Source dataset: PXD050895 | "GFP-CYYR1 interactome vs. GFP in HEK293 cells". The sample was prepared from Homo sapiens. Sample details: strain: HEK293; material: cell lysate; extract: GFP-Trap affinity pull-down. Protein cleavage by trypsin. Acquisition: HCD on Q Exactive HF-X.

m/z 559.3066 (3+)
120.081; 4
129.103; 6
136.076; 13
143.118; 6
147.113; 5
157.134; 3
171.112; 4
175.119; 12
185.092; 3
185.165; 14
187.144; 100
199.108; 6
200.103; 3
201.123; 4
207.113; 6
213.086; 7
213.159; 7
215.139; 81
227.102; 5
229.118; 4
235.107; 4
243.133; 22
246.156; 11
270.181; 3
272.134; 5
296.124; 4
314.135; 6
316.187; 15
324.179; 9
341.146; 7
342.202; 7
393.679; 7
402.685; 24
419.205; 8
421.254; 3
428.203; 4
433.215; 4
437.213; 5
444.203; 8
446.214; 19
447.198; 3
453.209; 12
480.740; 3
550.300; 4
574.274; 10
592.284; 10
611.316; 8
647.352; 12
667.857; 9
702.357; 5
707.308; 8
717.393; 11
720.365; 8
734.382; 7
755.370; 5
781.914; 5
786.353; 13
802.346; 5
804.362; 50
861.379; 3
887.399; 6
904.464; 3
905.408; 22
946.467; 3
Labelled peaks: y1 +K 147.11 | y11++ 611.32 | y12++ +I 667.86 | y13++ +V 717.39 | y14++ +E 781.91 | b2 +IE 243.13 | b3 +V 342.20 | y1-H2O 129.10 | a2 215.14
Sequences that fit:
- IEVIEIMTDRGSGKK, probable, 90%
Formula: C71H126N20O24S | Calculated mass: 1674.8975 Da | Error: +0.3 ppm | Matched intensity: 22% | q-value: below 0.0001